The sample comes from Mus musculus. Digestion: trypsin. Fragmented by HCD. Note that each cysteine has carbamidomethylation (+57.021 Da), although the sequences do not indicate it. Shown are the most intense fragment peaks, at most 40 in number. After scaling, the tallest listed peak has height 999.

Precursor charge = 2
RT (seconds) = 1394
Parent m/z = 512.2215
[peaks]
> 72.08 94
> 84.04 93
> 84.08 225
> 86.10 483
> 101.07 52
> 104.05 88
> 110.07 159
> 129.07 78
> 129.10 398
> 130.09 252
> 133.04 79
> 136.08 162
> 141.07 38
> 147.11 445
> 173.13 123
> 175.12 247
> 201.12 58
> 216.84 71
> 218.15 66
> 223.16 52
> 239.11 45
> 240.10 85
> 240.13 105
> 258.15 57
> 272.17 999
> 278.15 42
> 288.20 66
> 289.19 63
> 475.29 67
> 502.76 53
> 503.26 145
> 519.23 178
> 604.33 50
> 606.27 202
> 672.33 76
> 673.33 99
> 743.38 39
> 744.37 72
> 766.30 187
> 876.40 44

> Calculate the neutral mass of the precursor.
Evaluating 2 × (m/z − 1.00728) gives 1022.428 Da.

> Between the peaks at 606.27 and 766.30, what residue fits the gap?
The gap equals 160.03 and corresponds to cysteine (C) with carbamidomethylation, which has a residue mass of 160.03.

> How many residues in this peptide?
Number of residues: 9.

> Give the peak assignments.
86.10 imm. L/I
133.04 imm. C(cam)
175.12 y1
240.13 b3-H2O
258.15 b3
519.23 y4
606.27 y5
766.30 y6

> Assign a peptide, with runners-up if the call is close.
GSICSPCSR (prob. 99%)

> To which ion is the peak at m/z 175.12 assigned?
The identity of the m/z 175.12 peak is y1: the last residue (R), charge 1+.